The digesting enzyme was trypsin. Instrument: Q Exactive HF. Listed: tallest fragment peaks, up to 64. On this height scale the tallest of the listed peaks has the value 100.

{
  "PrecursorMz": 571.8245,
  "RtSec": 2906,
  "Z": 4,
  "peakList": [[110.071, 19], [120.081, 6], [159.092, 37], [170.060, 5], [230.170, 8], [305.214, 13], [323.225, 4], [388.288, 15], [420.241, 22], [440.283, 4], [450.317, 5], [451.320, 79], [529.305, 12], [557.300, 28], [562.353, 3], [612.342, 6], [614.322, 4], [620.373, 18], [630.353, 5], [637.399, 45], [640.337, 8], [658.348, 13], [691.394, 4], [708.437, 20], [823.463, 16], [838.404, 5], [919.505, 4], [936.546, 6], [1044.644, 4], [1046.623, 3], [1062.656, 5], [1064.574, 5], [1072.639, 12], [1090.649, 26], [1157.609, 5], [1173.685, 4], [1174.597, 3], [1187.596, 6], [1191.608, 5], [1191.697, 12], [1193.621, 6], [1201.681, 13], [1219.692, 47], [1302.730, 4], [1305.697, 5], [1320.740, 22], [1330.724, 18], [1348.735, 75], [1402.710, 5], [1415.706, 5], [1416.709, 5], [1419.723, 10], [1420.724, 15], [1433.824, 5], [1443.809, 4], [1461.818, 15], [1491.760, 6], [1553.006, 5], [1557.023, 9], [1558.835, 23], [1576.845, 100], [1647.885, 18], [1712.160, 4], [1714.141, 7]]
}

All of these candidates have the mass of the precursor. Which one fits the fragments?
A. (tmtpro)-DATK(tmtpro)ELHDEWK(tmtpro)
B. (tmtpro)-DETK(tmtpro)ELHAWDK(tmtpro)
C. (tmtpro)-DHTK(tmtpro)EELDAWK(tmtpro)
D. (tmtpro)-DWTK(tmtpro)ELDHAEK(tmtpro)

C, that is, (tmtpro)-DHTK(tmtpro)EELDAWK(tmtpro). Count of matched b and y ions: 4 for A, 4 for B, 14 for C and 3 for D.

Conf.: 99%
Assignments: 451.32 y1, 637.40 y2, 708.44 y3, 823.46 y4, 936.55 y5, 420.24 b1, 557.30 b2, 658.35 b3, 1090.65 b4, 1219.69 b5, 1348.74 b6, 1461.82 b7, 1576.85 b8, 1647.89 b9, 620.37 y2-NH3, 640.34 b3-H2O, 1072.64 b4-H2O, 1201.68 b5-H2O, 1330.72 b6-H2O, 1443.81 b7-H2O, 1558.84 b8-H2O, 529.31 a2, 630.35 a3, 1062.66 a4, 1191.70 a5, 1320.74 a6, 1433.82 a7, 562.35 internal K(tmtpro)E, 691.39 internal K(tmtpro)EE, 110.07 imm. H, 159.09 imm. W, 305.21 tag ion